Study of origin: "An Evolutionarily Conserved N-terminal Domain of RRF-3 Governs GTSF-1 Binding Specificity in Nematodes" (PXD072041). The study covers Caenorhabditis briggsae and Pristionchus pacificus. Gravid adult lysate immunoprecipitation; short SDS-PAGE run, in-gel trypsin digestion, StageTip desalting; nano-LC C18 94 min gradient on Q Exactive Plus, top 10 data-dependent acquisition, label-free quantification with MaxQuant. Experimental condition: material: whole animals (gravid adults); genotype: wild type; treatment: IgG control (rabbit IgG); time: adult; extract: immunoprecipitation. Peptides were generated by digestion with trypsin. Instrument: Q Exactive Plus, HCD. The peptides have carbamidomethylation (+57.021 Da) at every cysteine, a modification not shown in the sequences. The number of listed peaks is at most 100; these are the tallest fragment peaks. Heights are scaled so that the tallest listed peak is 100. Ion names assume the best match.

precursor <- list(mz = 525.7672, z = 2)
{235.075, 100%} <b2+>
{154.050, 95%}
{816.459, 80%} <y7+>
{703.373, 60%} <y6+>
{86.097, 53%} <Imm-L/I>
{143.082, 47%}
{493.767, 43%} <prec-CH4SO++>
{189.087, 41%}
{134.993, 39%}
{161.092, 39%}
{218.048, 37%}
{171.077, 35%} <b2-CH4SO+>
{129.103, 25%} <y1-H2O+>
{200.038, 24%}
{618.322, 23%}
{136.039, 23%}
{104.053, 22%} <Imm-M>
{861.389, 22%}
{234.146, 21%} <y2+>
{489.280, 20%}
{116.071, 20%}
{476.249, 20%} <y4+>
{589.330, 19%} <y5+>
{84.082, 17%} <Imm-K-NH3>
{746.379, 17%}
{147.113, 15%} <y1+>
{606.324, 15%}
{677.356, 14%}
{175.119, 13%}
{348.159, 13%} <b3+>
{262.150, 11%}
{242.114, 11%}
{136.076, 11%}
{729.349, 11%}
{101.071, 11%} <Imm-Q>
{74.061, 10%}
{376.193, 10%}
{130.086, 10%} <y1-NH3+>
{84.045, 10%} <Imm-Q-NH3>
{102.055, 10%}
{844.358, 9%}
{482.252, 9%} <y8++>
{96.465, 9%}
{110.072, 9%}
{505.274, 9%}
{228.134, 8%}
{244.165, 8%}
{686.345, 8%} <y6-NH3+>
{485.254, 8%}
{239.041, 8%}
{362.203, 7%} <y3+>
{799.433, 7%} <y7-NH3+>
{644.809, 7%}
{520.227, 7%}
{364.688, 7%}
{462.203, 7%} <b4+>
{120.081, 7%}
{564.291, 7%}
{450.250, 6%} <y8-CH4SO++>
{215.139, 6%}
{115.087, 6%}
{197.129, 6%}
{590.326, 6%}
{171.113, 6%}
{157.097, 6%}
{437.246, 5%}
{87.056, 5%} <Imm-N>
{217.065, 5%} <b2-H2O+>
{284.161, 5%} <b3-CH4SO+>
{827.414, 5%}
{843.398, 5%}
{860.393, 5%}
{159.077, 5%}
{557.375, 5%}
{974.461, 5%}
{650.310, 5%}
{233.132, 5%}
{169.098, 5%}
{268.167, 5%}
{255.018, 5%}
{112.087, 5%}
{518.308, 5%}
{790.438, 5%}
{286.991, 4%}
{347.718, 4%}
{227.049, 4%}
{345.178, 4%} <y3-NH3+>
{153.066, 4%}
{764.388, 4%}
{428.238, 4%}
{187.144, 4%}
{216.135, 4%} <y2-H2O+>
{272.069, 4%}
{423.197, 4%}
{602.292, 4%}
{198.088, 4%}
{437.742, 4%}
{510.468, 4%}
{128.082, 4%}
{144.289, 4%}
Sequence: SM(+15.99)INLNQSK (prob. 0.99)
Precursor error: +2.2 ppm
Matched intensity: 43%
Backbone bonds with an ion: 8 of 8
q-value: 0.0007
Protein match: Comt-4 (WBGene00095626, A0A2A6C3P1)
Residues: 61-69
Taxon: Pristionchus pacificus
Residues the ladder does not order: none